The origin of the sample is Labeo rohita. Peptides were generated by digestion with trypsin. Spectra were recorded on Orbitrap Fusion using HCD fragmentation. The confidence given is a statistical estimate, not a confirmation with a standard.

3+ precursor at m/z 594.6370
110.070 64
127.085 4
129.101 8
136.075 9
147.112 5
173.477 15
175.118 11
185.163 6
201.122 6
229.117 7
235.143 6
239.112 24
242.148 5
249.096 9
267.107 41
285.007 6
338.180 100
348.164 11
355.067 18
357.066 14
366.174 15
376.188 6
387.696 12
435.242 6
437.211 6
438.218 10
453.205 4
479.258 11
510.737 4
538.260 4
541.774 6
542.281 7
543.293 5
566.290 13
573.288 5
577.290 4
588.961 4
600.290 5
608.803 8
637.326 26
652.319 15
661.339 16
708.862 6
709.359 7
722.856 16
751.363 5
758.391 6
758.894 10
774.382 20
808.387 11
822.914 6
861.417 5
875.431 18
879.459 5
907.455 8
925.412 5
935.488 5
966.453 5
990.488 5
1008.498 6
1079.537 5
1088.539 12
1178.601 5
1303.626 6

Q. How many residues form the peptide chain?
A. It contains 16 residues.

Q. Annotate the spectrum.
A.
175.118: y1 +R
338.180: y2 +Y
453.205: y3 +D
637.326: y5 +AI
774.382: y6 +H
387.696: y6++
875.431: y7 +T
438.218: y7++
1088.539: y10 +GGV
1303.626: y12 +SQ
652.319: y12++
708.862: y13++ +I
758.391: y14++ +V
822.914: y15++ +E
267.107: b2 +HE
366.174: b3 +V
479.258: b4 +I
566.290: b5 +S
751.363: b7 +QG
376.188: b7++
808.387: b8 +G
907.455: b9 +V
1008.498: b10 +T
573.288: b11++ +H
608.803: b12++ +A
722.856: b14++ +ID
249.096: b2-H2O
348.164: b3-H2O
990.488: b10-H2O
600.290: b12-NH3++
239.112: a2
879.459: a9
588.961: precursor-NH3+++
201.122: internal IS
229.117: internal EV
437.211: internal HAID
110.070: imm(H)
136.075: imm(Y)
709.359: y13++ isotope
758.894: y14++ isotope

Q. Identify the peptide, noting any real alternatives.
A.
1) HEVISQGGVTHAIDYR (99%)

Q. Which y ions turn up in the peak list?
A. y1, y2, y3, y5, y6, y7, y10, y12, y13, y14 and y15.

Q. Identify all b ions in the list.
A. b2, b3, b4, b5, b7, b8, b9, b10, b11, b12 and b14.

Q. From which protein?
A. Synaptic vesicle membrane VAT-1-like protein (H4Q32_010289, A0ABQ8MUB4), residues 46 to 61.